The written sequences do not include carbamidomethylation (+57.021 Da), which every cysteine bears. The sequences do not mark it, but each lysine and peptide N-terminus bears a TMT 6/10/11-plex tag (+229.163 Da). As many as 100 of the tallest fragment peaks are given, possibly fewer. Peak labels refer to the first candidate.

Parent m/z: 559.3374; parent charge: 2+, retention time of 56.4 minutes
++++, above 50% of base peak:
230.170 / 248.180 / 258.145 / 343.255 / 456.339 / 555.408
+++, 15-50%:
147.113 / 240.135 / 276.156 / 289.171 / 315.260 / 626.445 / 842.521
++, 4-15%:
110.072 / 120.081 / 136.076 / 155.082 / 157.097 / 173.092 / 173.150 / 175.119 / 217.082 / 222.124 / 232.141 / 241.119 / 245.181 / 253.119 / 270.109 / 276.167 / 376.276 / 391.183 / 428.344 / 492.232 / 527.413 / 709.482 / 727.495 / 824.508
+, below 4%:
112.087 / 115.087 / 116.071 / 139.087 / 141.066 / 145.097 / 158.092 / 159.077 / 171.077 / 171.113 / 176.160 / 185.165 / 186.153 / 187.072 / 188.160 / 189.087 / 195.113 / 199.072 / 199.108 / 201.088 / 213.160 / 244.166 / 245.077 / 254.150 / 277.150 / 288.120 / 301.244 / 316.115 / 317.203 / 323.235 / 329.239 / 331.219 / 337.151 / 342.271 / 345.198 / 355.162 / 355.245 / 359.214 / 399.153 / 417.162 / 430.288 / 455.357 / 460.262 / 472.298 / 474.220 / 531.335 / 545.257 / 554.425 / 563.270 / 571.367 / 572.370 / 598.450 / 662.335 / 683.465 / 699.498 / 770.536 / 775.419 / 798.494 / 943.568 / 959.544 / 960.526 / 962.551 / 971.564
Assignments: y3 = 276.16, y4 = 391.18, y5 = 492.23, y6 = 563.27, y7 = 662.34, y8 = 775.42, b1 = 343.26, b2 = 456.34, b3 = 555.41, b4 = 626.45, b5 = 727.50, b6 = 842.52, y2-H2O = 159.08, y3-H2O = 258.15, y5-H2O = 474.22, y6-H2O = 545.26, b5-H2O = 709.48, b6-H2O = 824.51, a1 = 315.26, a2 = 428.34, a3 = 527.41, a4 = 598.45, a5 = 699.50, int AT-CO = 145.10, int AT-H2O = 155.08, int VA = 171.11, int AT = 173.09, int LV-CO = 185.17, int TD-CO = 189.09, int TD-H2O = 199.07, int LV = 213.16, int TD = 217.08, int ATD-H2O = 270.11, int ATD = 288.12, intact tag = 230.17
Candidate: ILVATDVAS
Chance of being right: 99%
Elemental formula: C47[13C]4H89N10[15N]O16
From protein: RNA helicase (Dmel\CG7878, Q7K4L8)
Residues: 582-590
Organism: Drosophila melanogaster
Measured neutral mass: 1116.660 Da
Specificity: one end was not made by the enzyme
Residues the ladder does not order: V7-S9

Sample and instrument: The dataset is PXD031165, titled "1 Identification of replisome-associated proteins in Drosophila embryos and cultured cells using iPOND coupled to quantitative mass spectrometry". Taxon: Drosophila melanogaster. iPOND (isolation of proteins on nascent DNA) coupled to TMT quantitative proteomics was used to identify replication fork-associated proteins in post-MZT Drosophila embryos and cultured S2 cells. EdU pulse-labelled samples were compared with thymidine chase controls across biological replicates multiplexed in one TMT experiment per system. Experimental condition: extract: iPOND streptavidin pull-down of EdU-labelled nascent chromatin; multiplexed conditions: EdU pulse and thymidine chase replicates. The digesting enzyme was trypsin. Spectra were acquired by HCD fragmentation.